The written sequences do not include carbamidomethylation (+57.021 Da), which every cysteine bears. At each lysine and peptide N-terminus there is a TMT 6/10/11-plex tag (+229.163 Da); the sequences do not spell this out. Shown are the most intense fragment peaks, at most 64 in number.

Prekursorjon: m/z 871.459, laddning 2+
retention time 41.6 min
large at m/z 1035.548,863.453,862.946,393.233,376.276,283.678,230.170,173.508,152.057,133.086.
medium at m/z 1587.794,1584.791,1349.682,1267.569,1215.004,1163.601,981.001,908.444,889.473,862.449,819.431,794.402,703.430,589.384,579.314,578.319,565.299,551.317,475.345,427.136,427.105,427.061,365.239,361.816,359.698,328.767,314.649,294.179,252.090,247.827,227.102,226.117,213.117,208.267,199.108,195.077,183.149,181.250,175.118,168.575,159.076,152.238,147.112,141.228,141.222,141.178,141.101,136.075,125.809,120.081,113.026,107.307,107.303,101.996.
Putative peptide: YWQSNMNNVK (high, 99%)
Mods: only the fixed ones; Elemental formula: C72[13C]8H122N18[15N]2O21S; Calculated monoisotopic mass: 1740.9023 Da; Matched intensity: 47%; Organism: Homo sapiens
Marked peaks: immonium Y at 136.075, tag ion at 230.170, a1 at 365.239, y1 at 376.276, b1 at 393.233, y2 at 475.345, a2 at 551.317, b2 at 579.314, y3 at 589.384, y4 at 703.430, b4 at 794.402, precursor-H2O^2 at 862.449, precursor-NH3^2 at 862.946, precursor-NH3^2 M+1 at 863.453, b5 at 908.444, y7 at 1035.548, y8 at 1163.601, b8 at 1267.569, y9 at 1349.682

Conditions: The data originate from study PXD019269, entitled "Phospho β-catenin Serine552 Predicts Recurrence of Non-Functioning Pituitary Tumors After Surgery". Taxon: Homo sapiens. Phosphoproteomic comparison of non-functioning pituitary neuroendocrine tumours grouped as non-invasive/non-recurrent, invasive and recurrent, aiming to find phosphorylation markers of recurrence after surgery. Tumour lysates were pooled per subgroup, TMT 4-plex labelled, combined, fractionated into 12 fractions and each fraction run in duplicate. Recorded for this sample: material: pituitary tumour tissue; clinical group: non-functioning pituitary tumour; extract: TiO2 phosphopeptide enrichment; tmt channels: non-invasive/non-recurrent (126), invasive (127, 129), recurrent (130); fraction: bRPLC fraction 6. Cleavage enzyme: trypsin. Tandem mass spectra were obtained on LTQ Orbitrap by means of HCD fragmentation.